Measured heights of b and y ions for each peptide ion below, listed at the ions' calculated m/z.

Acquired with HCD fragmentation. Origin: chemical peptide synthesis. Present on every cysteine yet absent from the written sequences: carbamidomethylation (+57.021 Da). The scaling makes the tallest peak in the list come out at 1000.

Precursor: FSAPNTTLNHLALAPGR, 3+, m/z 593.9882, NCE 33
165.1002 12 "y3^2+"
175.1190 71 "y1"
200.6188 4 "y4^2+"
232.1404 23 "y2"
235.1077 283 "b2"
306.1448 14 "b3"
329.1932 591 "y3"
400.2303 470 "y4"
403.1976 5 "b4"
417.7509 93 "y8^2+"
474.7723 62 "y9^2+"
513.3143 407 "y5"
531.3143 54 "y10^2+"
542.2645 9 "b10^2+"
581.8382 161 "y11^2+"
584.3515 1000 "y6"
632.3621 266 "y12^2+"
689.3835 291 "y13^2+"
697.4355 383 "y7"
737.9099 827 "y14^2+"
773.4285 138 "y15^2+"
816.9445 65 "y16^2+"
832.4199 12 "b8"
834.4944 226 "y8"
946.4629 13 "b9"
948.5374 263 "y9"
1061.6215 108 "y10"
1162.6691 84 "y11"
1263.7168 56 "y12"
1377.7598 28 "y13"
1474.8125 5 "y14"

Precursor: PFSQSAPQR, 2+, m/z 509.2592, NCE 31
175.1190 245 "y1"
245.1284 279 "b2"
332.1605 121 "b3"
400.2303 141 "y3"
471.2674 161 "y4"
558.2994 321 "y5"
618.2882 121 "b6"
686.3580 197 "y6"
773.3900 1000 "y7"
920.4584 432 "y8"

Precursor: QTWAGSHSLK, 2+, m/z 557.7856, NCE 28
147.1128 317 "y1"
230.1135 295 "b2"
260.1969 73 "y2"
347.2289 148 "y3"
350.1928 86 "y7^2+"
416.1928 60 "b3"
443.2325 217 "y8^2+"
484.2878 108 "y4"
493.7563 82 "y9^2+"
571.3198 131 "y5"
628.3413 950 "y6"
699.3784 816 "y7"
885.4577 1000 "y8"
968.4584 60 "b9"
986.5054 183 "y9"

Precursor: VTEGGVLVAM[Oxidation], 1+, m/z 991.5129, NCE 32
166.0532 379 "y1"
201.1234 115 "b2"
237.0903 1000 "y2"
330.1660 65 "b3"
336.1588 210 "y3"
387.1874 64 "b4"
444.2089 829 "b5"
449.2428 250 "y4"
543.2773 577 "b6"
548.3112 15 "y5"
605.3327 5 "y6"
656.3614 415 "b7"
662.3542 8 "y7"
755.4298 48 "b8"
791.3968 5 "y8"
826.4669 12 "b9"

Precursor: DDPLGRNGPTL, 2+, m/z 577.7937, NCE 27
132.1019 32 "y1"
231.0612 48 "b2"
233.1496 4 "y2"
328.1139 86 "b3"
330.2024 26 "y3"
387.2238 10 "y4"
413.1961 21 "b8^2+"
441.1980 24 "b4"
461.7225 12 "b9^2+"
462.7667 1000 "y9^2+"
498.2195 10 "b5"
501.2667 8 "y5"
512.2463 25 "b10^2+"
520.2802 13 "y10^2+"
654.3206 18 "b6"
657.3679 20 "y6"
714.3893 212 "y7"
768.3635 14 "b7"
825.3849 30 "b8"
827.4734 70 "y8"
924.5261 87 "y9"
1023.4854 19 "b10"

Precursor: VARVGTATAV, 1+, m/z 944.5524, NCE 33
171.1128 53 "b2"
189.1234 16 "y2"
290.1711 29 "y3"
327.2139 235 "b3"
426.2823 31 "b4"
483.3038 15 "b5"
519.2773 20 "y6"
584.3515 29 "b6"
618.3457 28 "y7"
655.3886 33 "b7"
756.4363 44 "b8"
774.4468 90 "y8"
827.4734 87 "b9"
845.4839 1000 "y9"

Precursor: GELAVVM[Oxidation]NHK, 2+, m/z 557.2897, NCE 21
147.1128 156 "y1"
187.0713 186 "b2"
300.1554 408 "b3"
371.1925 452 "b4"
372.1971 111 "y6^2+"
398.2146 97 "y3"
407.7156 344 "y7^2+"
464.2577 1000 "y8^2+"
470.2609 263 "b5"
545.2501 311 "y4"
644.3185 754 "y5"
743.3868 743 "y6"
814.4240 642 "y7"
927.5081 158 "y8"

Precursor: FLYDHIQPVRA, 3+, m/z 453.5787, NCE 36
221.6423 15 "y4^2+"
246.1561 77 "y2"
261.1598 70 "b2"
345.2245 40 "y3"
410.7430 385 "y7^2+"
442.2773 899 "y4"
468.2565 129 "y8^2+"
549.7881 154 "y9^2+"
570.3358 1000 "y5"
606.3302 45 "y10^2+"
676.3090 21 "b5"
683.4199 915 "y6"
820.4788 228 "y7"
935.5057 166 "y8"
1098.5691 28 "y9"

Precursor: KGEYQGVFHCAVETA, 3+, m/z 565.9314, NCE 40
186.1237 83 "b2"
191.1026 1000 "y2"
315.1663 188 "b3"
478.2296 173 "b4"
523.7563 692 "b9^2+"
603.7717 870 "b10^2+"
606.2882 98 "b5"
639.2902 472 "b11^2+"
663.3097 169 "b6"
688.8244 57 "b12^2+"
762.3781 329 "b7"
909.4465 826 "b8"
1046.5054 302 "b9"

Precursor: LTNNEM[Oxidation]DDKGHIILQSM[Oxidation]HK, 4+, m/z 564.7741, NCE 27
147.1128 116 "y1"
215.1390 245 "b2"
380.1945 90 "y6^2+"
424.5155 56 "b11^3+"
436.7366 65 "y7^2+"
462.2102 62 "b12^3+"
474.9222 67 "y12^3+"
518.2391 57 "y4"
605.2906 62 "y15^3+"
636.2697 211 "b11^2+"
643.3049 226 "y16^3+"
646.2977 155 "y5"
681.3192 1000 "y17^3+"
692.8117 170 "b12^2+"
703.9946 62 "b18^3+"
715.0017 788 "y18^3+"
759.3818 266 "y6"
872.4658 138 "y7"
907.4322 65 "y15^2+"
964.4537 52 "y16^2+"